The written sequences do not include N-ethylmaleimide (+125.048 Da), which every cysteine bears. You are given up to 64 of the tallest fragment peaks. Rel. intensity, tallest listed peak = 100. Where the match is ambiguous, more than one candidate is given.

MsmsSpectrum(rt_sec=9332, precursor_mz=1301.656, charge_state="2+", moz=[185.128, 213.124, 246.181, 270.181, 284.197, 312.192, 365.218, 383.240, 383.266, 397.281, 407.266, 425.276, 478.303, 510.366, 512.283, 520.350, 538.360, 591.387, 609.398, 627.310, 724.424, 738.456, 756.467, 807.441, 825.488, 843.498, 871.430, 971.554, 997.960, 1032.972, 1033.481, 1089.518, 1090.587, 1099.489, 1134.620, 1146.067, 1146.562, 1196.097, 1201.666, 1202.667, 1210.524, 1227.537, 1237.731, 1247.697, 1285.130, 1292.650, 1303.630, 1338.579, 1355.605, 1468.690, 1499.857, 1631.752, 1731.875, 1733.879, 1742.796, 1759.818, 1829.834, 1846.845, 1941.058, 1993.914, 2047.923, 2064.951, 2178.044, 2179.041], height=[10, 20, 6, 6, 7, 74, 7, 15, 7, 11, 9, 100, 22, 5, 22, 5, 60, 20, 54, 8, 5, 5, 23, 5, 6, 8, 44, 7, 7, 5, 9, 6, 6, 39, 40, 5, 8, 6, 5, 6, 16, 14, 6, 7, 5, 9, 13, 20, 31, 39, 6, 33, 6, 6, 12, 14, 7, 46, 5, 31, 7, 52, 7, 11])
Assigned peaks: 185.128 [a2] | 213.124 [b2] | 246.181 [y2] | 284.197 [a3] | 312.192 [b3] | 383.240 [y3] | 397.281 [a4] | 407.266 [b4-H2O] | 425.276 [b4] | 510.366 [a5] | 512.283 [y4] | 520.350 [b5-H2O] | 538.360 [b5] | 591.387 [b6-H2O] | 609.398 [b6] | 627.310 [y5] | 738.456 [b7-H2O] | 756.467 [b7] | 825.488 [b8-H2O] | 843.498 [b8] | 871.430 [y7] | 971.554 [b9] | 1032.972 [y16²⁺] | 1033.481 [y16²⁺ iso1] | 1089.518 [y17²⁺] | 1099.489 [y8] | 1134.620 [b10] | 1146.067 [y18²⁺] | 1146.562 [y18²⁺ iso1] | 1210.524 [y9-NH3] | 1227.537 [y9] | 1247.697 [b11] | 1292.650 [prec-H2O²⁺] | 1338.579 [y10-NH3] | 1355.605 [y10] | 1468.690 [y11] | 1631.752 [y12] | 1731.875 [b14] | 1742.796 [y13-NH3] | 1759.818 [y13] | 1846.845 [y14] | 1993.914 [y15] | 2047.923 [y16-NH3] | 2064.951 [y16] | 2178.044 [y17] | 2179.041 [y17 iso1]
Top candidate: [+42.0106]-GLVLIAFSQYLQQCPFDEHVK (85%)
Modified residues: acetylation on the N-terminus
Bond coverage: 17 of 20
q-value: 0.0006
Source protein: Albumin (ALB, P02769)
Neutral mass: 2601.297 Da

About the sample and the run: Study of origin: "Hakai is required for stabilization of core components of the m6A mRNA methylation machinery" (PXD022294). The sample is from Drosophila melanogaster. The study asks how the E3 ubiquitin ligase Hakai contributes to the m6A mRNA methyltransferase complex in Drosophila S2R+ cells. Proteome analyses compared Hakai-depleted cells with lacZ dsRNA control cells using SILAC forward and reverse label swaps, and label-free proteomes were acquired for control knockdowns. Recorded for this sample: strain: S2R+; material: cells; silac mix: Hakai knockdown (heavy) vs lacZ control knockdown (light), forward. Proteins were subjected to digestion with trypsin. Acquisition details: instrument Q Exactive Plus, fragmentation HCD.